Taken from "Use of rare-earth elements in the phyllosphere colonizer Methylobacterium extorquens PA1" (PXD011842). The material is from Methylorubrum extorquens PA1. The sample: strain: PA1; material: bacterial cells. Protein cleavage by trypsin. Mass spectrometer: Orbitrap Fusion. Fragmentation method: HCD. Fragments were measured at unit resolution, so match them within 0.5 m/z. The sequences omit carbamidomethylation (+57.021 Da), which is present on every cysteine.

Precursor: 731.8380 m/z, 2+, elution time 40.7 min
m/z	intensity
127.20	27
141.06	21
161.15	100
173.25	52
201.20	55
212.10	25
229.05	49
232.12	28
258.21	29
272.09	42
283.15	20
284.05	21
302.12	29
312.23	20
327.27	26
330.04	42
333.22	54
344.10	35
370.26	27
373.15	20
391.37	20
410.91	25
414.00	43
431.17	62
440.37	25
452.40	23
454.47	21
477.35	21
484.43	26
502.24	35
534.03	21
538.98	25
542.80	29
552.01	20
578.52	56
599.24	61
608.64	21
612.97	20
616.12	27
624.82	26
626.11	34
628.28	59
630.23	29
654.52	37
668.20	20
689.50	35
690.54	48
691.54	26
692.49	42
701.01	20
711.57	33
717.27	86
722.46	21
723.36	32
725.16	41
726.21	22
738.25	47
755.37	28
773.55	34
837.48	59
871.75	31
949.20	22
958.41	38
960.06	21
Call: [Carbamyl]-GKDSGPTSVETAEAA, 35% or GK[Carbamyl]DSGPTSVETAEAA, 5%
Too few site-determining ions to place the modification firmly.
Fragment matches (best match): 161.15 (y2), 201.20 (a2), 212.10 (b2-NH3), 229.05 (b2), 327.27 (b3-NH3), 344.10 (b3), 431.17 (b4), 668.20 (b7-H2O), 690.54 (y7), 691.54 (y7 13C), 755.37 (b8-H2O), 773.55 (b8)